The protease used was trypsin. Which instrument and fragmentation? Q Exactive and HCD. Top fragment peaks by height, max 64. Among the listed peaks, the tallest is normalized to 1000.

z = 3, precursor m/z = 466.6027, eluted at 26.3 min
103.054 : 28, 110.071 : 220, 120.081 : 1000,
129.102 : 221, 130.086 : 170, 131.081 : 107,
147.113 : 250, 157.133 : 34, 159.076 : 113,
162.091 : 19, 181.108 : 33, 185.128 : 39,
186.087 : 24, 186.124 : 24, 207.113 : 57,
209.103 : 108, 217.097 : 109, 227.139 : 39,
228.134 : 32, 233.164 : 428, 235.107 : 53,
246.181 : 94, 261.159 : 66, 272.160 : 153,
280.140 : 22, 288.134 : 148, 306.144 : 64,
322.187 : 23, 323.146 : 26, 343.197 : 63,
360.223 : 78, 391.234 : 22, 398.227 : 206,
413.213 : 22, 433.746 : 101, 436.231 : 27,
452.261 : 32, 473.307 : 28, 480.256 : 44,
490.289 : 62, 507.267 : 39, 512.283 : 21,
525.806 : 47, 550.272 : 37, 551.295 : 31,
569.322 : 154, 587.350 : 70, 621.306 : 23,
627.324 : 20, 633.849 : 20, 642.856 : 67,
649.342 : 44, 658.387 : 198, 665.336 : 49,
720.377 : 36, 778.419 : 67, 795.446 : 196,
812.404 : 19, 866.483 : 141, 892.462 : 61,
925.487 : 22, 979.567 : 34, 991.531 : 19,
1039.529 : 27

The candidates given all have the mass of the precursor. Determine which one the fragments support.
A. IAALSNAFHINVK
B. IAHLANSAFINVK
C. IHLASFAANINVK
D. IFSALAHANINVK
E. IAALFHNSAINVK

D - IFSALAHANINVK. b and y ions matched in the spectrum: 7 for A, 9 for B, 8 for C, 17 for D and 7 for E.

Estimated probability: 99%
Peak identities: y1 at 147.113, y2 at 246.181, y3 at 360.223, y4 at 473.307, y5 at 587.350, y6 at 658.387, y7 at 795.446, y7++ at 398.227, y8 at 866.483, y8++ at 433.746, y9 at 979.567, y9++ at 490.289, y10++ at 525.806, y11++ at 569.322, y12++ at 642.856, b2 at 261.159, b9 at 925.487, y1-H2O at 129.102, y1-NH3 at 130.086, y3-NH3 at 343.197, y7-NH3 at 778.419, y12-H2O++ at 633.849, a2 at 233.164, int. SA-CO at 131.081, int. AL-CO at 157.133, int. SA at 159.076, int. AH-CO at 181.108, int. AL at 185.128, int. AN at 186.087, int. FS-CO at 207.113, int. AH at 209.103, int. FS-H2O at 217.097, int. NI at 228.134, int. FS at 235.107, int. SAL at 272.160, int. AHA at 280.140, int. FSA-H2O at 288.134, int. FSA at 306.144, int. LAH at 322.187, int. HAN at 323.146, int. ANIN at 413.213, int. HANI at 436.231, Imm-H at 110.071, Imm-F at 120.081